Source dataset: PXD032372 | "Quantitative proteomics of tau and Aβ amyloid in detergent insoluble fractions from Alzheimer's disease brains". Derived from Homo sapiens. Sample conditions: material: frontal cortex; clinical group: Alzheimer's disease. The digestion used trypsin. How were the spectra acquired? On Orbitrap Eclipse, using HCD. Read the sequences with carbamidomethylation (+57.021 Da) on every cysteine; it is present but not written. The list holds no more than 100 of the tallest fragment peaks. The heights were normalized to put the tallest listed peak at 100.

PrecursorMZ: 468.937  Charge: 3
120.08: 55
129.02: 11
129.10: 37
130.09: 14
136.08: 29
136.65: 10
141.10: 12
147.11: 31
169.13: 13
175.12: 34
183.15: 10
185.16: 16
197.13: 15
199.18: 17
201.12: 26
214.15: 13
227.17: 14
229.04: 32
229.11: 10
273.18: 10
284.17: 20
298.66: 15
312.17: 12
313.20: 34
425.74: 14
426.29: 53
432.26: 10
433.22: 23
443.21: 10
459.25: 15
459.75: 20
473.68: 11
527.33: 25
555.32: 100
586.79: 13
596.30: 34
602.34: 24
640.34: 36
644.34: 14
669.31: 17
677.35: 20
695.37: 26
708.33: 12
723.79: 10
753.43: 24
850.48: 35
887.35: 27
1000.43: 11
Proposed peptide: RGVLEPLENLHK (confident, 99%)
Calculated mass: 1403.7885 Da
Matched intensity: 39%
Bond coverage: 7 of 11
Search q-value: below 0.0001
Residues whose order the peaks leave open: R1-V3, E8-L10
Interpreted peaks:
147.11  y1
284.17  y2
640.34  y5
753.43  y6
850.48  y7
425.74  y7²⁺
313.20  b3
426.29  b4
555.32  b5
129.10  y1-H2O
130.09  y1-NH3
527.33  a5